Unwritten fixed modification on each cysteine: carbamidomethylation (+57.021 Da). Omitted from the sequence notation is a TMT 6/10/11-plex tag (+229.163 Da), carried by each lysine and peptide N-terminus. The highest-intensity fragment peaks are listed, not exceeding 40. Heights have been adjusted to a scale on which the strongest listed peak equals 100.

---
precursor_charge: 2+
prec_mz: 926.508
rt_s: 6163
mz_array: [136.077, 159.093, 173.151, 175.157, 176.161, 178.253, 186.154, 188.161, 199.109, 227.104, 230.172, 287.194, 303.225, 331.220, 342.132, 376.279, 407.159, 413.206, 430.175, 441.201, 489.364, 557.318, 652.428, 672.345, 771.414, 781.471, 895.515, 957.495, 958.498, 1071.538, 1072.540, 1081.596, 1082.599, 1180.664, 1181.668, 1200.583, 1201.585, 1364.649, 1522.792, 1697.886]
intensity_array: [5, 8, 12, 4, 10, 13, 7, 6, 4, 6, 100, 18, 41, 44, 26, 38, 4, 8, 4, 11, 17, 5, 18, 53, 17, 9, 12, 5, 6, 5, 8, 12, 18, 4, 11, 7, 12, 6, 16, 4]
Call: TPEDVWNEYLK
Conf.: 99%
Modifications: only the fixed ones; Formula: C80[13C]8H132N16[15N]2O25; Matched intensity: 75%; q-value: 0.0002; Taxon: Desulfitobacterium hafniense; Neutral mass: 1851.001 Da
Assignments: 230.172: intact tag, 672.345: b(4), 331.220: b(1), 303.225: a(1), 376.279: y(1), 342.132: int PED, 652.428: y(3), 489.364: y(2), 771.414: b(5), 895.515: y(5), 1081.596: y(6), 441.201: int PEDV, 781.471: y(4), 159.093: immonium W, 1200.583: b(8), 958.498: b(6) isotope, 227.104: int PE, 957.495: b(6), 557.318: b(3), 136.077: immonium Y, 1071.538: b(7), 1180.664: y(7), 199.109: int PE-CO, 430.175: int WNE, 407.159: int NEY

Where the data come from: The sample comes from Desulfitobacterium hafniense DCB-2. Sample details: strain: DCB-2; material: cells; extract: OFF-Gel peptide fraction; fraction: 01. The digestion used trypsin. Fragment spectra were generated by HCD and measured on Orbitrap Fusion Lumos.